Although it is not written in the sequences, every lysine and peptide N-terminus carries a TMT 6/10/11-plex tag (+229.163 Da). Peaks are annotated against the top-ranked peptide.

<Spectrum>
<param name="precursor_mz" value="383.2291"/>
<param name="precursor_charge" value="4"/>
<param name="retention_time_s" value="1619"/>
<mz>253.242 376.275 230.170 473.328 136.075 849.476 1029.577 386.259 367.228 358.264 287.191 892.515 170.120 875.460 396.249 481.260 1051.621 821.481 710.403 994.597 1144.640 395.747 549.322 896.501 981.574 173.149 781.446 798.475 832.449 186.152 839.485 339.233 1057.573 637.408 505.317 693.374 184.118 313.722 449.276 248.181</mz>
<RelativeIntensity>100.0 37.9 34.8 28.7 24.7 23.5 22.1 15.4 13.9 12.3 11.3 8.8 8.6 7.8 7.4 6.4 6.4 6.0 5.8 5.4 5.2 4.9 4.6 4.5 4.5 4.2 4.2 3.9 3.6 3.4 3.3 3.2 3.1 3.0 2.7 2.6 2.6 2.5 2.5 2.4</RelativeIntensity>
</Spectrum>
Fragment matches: 376.275 = y1 +K, 473.328 = y2 +P, 981.574 = y7, 1144.640 = y8 +Y, 287.191 = b1 +G, 386.259 = b2 +V, 549.322 = b3 +Y, 693.374 = b5 +SG, 849.476 = b6 +R, 1057.573 = b8 +AH, 832.449 = b6-NH3, 358.264 = a2, 821.481 = a6, 1029.577 = a8, 136.075 = immonium Y, 230.170 = cleaved tag
Putative IDs:
1. GVYSGRAHPK [99%]
Modified residues: only the fixed ones; Formula: C63[13C]8H114N18[15N]2O17; Calculated mass: 1528.8880 Da; Precursor error: -0.5 ppm; Share of listed intensity explained: 52%; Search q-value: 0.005; Protein: Calcyphosin (CAPS, Q13938); Position in protein: 206-215; Protein's organism: Homo sapiens; Precursor neutral mass: 1528.887 Da; Order not fixed by the main ion series: S4-G5, A7-H8

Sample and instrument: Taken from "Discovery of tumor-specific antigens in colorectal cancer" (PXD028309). Taxonomy: Homo sapiens. Recorded for this sample: material: colon tissue (tumor and matched normal adjacent tissue); clinical group: colorectal cancer patient; extract: MHC class I immunoprecipitation (W6/32); tmt channels: normal adjacent tissue (126) and tumor (127N). Peptides were generated by digestion with trypsin. Recorded on Orbitrap Exploris 480.